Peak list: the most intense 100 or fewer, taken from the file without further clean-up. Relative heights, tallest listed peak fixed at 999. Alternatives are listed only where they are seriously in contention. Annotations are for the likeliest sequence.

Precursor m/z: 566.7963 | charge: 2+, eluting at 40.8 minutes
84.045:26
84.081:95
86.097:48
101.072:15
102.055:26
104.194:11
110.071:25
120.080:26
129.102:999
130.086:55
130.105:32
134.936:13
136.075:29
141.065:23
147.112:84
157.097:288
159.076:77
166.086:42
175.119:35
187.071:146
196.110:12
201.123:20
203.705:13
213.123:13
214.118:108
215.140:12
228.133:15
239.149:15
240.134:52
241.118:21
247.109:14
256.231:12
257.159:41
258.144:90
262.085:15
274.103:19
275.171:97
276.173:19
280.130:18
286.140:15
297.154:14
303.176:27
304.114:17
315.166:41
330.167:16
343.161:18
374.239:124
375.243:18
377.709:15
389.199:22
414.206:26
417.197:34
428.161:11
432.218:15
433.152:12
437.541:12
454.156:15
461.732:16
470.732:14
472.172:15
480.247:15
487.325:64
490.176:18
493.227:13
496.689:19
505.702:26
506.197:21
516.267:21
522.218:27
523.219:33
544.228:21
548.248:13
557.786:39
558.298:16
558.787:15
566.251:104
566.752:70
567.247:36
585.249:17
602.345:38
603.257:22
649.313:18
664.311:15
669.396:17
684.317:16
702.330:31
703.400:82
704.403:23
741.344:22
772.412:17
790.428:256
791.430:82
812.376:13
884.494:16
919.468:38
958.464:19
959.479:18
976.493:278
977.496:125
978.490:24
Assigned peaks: 147.112 -> y1, 275.171 -> y2, 374.239 -> y3, 487.325 -> y4, 602.345 -> y5, 703.400 -> y6, 790.428 -> y7, 919.468 -> y8, 976.493 -> y9, 157.097 -> b2, 214.118 -> b3, 343.161 -> b4, 130.086 -> y1-17, 257.159 -> y2-18, 258.144 -> y2-17, 772.412 -> y7-18, 196.110 -> b3-18, 741.344 -> b8-18, 129.102 -> a2, 315.166 -> a4, 557.786 -> p-18^2+, 159.076 -> internal GE-28, 187.071 -> internal GE, 228.133 -> internal VQ, 274.103 -> internal GES, 286.140 -> internal VGE, 304.114 -> internal STD, 330.167 -> internal TDI, 417.197 -> internal STDI, 84.045 -> imm. E-18, 84.081 -> imm. K-17, 86.097 -> imm. L/I, 101.072 -> imm. Q, 102.055 -> imm. E, 130.105 -> a2 iso1, 276.173 -> y2 iso1, 375.243 -> y3 iso1, 704.403 -> y6 iso1, 791.430 -> y7 iso1, 977.496 -> y9 iso1
Call: GVGESTDIVQK (99%)
Modifications: none | Calculated monoisotopic mass: 1131.5772 Da | Organism: Bacillus atrophaeus | Neutral mass: 1131.578 Da

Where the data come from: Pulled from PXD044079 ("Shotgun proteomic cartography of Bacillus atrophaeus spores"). Sampled organism(s): Bacillus atrophaeus ATCC 9372. Sample details: strain: ATCC 9372; material: spores; extract: SDS-PAGE single band, trypsin digest. The enzyme used for digestion was trypsin. Note that the instrument was Q Exactive HF.